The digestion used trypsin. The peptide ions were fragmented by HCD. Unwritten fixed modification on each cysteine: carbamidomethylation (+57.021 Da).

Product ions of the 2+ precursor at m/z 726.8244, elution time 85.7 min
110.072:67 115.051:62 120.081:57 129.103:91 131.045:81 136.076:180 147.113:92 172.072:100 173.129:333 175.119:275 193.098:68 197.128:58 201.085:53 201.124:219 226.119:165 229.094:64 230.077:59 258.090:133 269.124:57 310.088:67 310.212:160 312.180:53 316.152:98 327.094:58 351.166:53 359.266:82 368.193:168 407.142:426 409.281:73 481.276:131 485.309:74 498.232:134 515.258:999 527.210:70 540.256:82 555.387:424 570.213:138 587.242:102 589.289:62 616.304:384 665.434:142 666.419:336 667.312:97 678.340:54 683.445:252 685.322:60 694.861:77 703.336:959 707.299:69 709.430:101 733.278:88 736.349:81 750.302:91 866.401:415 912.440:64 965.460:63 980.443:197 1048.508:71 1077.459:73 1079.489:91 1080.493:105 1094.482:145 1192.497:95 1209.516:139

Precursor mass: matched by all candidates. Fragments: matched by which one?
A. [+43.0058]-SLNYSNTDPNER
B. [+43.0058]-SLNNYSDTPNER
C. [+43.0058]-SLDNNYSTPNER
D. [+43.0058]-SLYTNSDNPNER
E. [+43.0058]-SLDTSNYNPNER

The answer is [+43.0058]-SLDNNYSTPNER, option C. How many b and y ions match? 4 for A, 5 for B, 11 for C, 4 for D and 5 for E.

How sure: 99%
Marked peaks: 131.045: b(1), 136.076: immonium Y, 175.119: y(1), 226.119: b(2)-18, 229.094: internal NN, 230.077: internal DN, 498.232: y(4)-17, 515.258: y(4), 570.213: b(5)-17, 587.242: b(5), 616.304: y(5), 685.322: y(6)-18, 703.336: y(6), 733.278: b(6)-17, 750.302: b(6), 866.401: y(7), 980.443: y(8), 1077.459: y(9)-17, 1094.482: y(9), 1192.497: y(10)-17, 1209.516: y(10)